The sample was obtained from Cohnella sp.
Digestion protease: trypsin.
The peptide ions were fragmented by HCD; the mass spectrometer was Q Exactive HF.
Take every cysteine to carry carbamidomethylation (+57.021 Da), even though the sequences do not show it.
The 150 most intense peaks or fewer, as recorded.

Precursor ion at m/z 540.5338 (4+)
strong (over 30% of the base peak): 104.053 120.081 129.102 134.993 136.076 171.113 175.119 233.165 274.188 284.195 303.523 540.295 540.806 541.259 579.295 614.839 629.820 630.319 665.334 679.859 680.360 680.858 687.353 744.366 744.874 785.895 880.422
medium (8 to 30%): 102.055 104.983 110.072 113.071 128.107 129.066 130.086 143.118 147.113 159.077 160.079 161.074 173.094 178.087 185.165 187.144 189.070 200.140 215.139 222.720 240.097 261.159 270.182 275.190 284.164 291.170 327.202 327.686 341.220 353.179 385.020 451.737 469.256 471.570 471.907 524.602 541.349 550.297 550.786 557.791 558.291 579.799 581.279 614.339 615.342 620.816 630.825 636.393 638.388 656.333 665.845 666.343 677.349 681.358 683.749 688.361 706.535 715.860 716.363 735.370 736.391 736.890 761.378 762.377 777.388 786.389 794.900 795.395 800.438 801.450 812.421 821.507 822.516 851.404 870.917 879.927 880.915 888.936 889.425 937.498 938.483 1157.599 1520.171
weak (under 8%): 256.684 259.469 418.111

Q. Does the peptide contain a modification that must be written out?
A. None.

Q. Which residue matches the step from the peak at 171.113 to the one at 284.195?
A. The gap is 113.082, which matches leucine or isoleucine (L/I), residue mass 113.084.

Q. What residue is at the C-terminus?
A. That is arginine (R).

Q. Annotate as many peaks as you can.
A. 175.119 y1; 274.188 y2; 550.297 y4; 687.353 y5; 800.438 y6; 937.498 y7; 469.256 y7^2+; 550.786 y8^2+; 1157.599 y9; 579.295 y9^2+; 629.820 y10^2+; 665.334 y11^2+; 715.860 y12^2+; 744.366 y13^2+; 794.900 y14^2+; 888.936 y16^2+; 171.113 b2; 284.195 b3; 620.816 y10-H2O^2+; 656.333 y11-H2O^2+; 735.370 y13-H2O^2+; 785.895 y14-H2O^2+; 851.404 y15-H2O^2+; 879.927 y16-H2O^2+; 812.421 b9-H2O; 143.118 a2; 159.077 internal TG; 161.074 internal GM-CO; 189.070 internal GM; 270.182 internal GLV; 327.202 internal GLVG; 102.055 imm(E); 104.053 imm(M); 110.072 imm(H); 120.081 imm(F); 136.076 imm(Y); 275.190 y2 13C; 579.799 y9^2+ 13C; 630.319 y10^2+ 13C; 630.825 y10^2+ 13C2; 688.361 y5 13C; 716.363 y12^2+ 13C; 744.874 y13^2+ 13C; 795.395 y14^2+ 13C; 880.422 y16-H2O^2+ 13C; 880.915 y16-H2O^2+ 13C2

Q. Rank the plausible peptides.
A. IGLVGMTGTATGYHLHFEVR
Probability: 99%
Not ruled out: n/a

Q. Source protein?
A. Peptidoglycan DD-metalloendopeptidase family protein (KB449_36025, A0ABT6TVN8, Cohnella hashimotonis), residues 360 to 379.

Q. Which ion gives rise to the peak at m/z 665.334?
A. The signal at m/z 665.334 corresponds to y11^2+, namely the last 11 residues (ATGYHLHFEVR), charge 2+.

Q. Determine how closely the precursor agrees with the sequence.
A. Against the calculated m/z of 540.5321, the error is +3.1 ppm.